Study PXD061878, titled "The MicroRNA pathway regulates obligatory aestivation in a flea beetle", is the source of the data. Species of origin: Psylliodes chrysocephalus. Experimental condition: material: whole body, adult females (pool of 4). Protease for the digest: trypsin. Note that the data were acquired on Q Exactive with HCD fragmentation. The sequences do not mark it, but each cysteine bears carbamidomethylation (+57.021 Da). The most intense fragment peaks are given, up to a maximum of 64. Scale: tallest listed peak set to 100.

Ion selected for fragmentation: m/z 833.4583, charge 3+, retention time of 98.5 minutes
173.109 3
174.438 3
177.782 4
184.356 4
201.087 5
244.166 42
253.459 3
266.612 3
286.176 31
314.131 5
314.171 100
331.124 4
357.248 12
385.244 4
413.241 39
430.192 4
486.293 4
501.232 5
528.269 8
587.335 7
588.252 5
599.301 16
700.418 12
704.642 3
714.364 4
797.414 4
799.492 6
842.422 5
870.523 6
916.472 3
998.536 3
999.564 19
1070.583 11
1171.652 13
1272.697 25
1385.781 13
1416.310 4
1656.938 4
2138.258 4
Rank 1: (fo)-TALVDASGVASLLTTAEAVITEIPK, probability 0.85
Mods: formylation on the N-terminus
Formula: C110H188N26O39
Cleavages seen: 17 of 24
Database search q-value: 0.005
From protein: Heat shock protein 60 (PSYICH_LOCUS5793, A0A9P0CME0)
Location: 527-551
Precursor neutral mass: 2497.353 Da
Residues whose order the peaks leave open: T1-A2, S7-V9, A10-L12, T15-A16, P24-K25
Explained peaks:
201.087: b2
244.166: y2
286.176: a3
314.171: b3
331.124: internal DASG
357.248: y3
385.244: a4
413.241: b4
486.293: y4
528.269: b5
587.335: y5
599.301: b6
700.418: y6
799.492: y7
842.422: b9
870.523: y8
999.564: y9
1171.652: y11
1272.697: y12
1385.781: y13
1656.938: y16